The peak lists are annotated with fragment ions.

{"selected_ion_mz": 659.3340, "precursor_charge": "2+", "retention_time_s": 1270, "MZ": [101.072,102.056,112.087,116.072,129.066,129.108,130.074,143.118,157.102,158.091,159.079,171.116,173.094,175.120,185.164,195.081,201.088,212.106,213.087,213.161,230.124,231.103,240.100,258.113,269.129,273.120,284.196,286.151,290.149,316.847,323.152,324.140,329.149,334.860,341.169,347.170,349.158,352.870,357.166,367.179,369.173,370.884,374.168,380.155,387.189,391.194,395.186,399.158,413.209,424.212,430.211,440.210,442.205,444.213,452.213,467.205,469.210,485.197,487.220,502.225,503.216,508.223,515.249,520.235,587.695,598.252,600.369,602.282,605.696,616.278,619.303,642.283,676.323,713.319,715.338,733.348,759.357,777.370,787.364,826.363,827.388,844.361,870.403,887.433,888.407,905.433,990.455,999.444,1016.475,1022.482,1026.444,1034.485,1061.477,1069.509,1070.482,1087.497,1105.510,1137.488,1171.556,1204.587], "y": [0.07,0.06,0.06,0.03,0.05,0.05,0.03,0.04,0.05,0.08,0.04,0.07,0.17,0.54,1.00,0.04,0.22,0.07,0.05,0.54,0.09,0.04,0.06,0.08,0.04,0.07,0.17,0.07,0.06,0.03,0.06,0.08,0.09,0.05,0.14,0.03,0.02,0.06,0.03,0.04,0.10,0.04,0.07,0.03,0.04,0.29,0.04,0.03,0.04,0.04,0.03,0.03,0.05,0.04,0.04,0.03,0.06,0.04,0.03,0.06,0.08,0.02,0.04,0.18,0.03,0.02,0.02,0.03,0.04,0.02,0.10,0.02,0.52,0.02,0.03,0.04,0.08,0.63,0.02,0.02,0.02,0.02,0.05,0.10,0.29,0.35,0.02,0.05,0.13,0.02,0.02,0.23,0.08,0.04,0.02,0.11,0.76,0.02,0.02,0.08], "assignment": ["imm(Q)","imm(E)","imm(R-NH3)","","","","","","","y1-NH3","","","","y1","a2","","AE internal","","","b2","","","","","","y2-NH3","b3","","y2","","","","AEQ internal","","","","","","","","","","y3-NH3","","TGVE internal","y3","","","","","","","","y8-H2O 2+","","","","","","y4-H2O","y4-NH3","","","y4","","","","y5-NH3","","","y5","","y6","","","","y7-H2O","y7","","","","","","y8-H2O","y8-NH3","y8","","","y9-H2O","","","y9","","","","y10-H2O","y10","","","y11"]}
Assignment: LVAEQTGVETDR (prob. 99%)
Elemental formula: C54H92N16O22 | Theoretical neutral mass: 1316.6572 Da | Matched intensity: 71% | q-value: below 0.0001 | Organism: Corynebacterium glutamicum | Measured neutral mass: 1316.653 Da | Residues the ladder does not order: none

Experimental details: The sample comes from Corynebacterium glutamicum ATCC 13032. Conditions of this sample: strain: ATCC 13032; genotype: wild type; material: cells; medium: glucose minimal medium; time: late exponential phase; treatment: regular iron; dose: 36 µM iron. Proteins were digested with trypsin. The mass spectrometer was TripleTOF 6600.